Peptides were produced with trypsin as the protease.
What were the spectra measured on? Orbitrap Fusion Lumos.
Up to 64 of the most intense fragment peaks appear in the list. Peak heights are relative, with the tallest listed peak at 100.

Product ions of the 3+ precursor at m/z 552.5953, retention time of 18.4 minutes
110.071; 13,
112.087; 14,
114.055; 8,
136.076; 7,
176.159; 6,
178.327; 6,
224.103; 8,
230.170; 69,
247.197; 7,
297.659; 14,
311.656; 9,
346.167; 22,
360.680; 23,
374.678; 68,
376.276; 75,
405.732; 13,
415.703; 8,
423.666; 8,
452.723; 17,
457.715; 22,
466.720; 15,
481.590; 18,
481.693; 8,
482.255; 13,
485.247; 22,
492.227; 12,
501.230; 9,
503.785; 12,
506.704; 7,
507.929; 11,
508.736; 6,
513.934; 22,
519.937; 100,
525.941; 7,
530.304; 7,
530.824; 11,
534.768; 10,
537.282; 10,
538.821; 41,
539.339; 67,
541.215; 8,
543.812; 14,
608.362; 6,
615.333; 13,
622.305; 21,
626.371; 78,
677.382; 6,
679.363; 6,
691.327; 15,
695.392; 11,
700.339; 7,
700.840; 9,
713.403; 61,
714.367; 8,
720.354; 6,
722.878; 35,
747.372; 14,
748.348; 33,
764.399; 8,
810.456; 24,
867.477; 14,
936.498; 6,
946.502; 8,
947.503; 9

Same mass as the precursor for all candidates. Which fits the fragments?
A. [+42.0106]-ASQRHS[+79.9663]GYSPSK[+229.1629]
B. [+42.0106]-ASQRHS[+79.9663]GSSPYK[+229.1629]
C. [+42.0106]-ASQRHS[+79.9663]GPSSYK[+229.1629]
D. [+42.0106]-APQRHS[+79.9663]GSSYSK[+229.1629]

Answer: C
Matching the b and y ions to the spectrum gives 9 for A, 10 for B, 12 for C and 4 for D.

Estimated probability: 0.99
Assigned peaks:
ion	m/z
imm. H	110.071
imm. R-17	112.087
b1	114.055
imm. Y	136.076
cleaved tag	230.170
b5^2	311.656
b6-98^2	346.167
b7-98^2	374.678
y1	376.276
y5^2	405.732
b7^2	423.666
b9-98^2	466.720
b4	485.247
b9-18^2	506.704
y7-18^2	508.736
precursor-98^3	519.937
y8-98^2	537.282
y2	539.339
y3-18	608.362
y9-98^2	615.333
b5	622.305
y3	626.371
y10-98^2	679.363
b6-98	691.327
y4-18	695.392
y4	713.403
y11-98^2	722.878
b7-98	748.348
y5	810.456
y6	867.477
y7-98	936.498